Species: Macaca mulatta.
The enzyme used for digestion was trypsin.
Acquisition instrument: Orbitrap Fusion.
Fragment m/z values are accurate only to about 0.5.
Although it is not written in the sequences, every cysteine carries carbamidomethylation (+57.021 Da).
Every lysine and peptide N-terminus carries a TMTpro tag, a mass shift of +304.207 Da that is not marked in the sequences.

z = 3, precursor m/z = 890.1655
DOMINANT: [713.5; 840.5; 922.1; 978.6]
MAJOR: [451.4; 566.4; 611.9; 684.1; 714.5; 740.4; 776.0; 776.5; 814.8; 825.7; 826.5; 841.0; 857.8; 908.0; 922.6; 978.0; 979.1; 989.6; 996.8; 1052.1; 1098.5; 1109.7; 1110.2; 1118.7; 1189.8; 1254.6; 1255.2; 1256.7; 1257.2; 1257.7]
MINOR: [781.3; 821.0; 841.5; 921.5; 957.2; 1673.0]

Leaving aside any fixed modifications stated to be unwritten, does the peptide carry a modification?
Modifications to report: none.

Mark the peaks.
- y(1), 451.4
- y(2), 566.4
- b(6)^2, 611.9
- b(8)^2, 684.1
- y(3), 713.5
- y(3)+i, 714.5
- b(9)^2, 740.4
- b(10)^2, 776.0
- y(4), 826.5
- b(11)^2 or a(2), 840.5
- b(12)^2, 922.1
- b(13)^2 or b(4)-H2O, 978.6
- y(5), 989.6
- b(4), 996.8
- b(14)^2, 1052.1
- b(15)^2, 1109.7
- y(6), 1118.7
- y(7), 1189.8
- y(12), 1673.0

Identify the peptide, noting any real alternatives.
KMGAPESGLAEYLFDK
Match confidence: 0.99

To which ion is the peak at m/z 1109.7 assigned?
That peak, m/z 1109.7, is b(15)^2: the first 15 residues (KMGAPESGLAEYLFD), charge 2+.

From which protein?
Ferritin (EGK_18740, G7N0L9), residues 223 to 238; the same sequence is also encoded elsewhere (other genes: 2).

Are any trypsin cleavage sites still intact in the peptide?
1 skipped, after K1.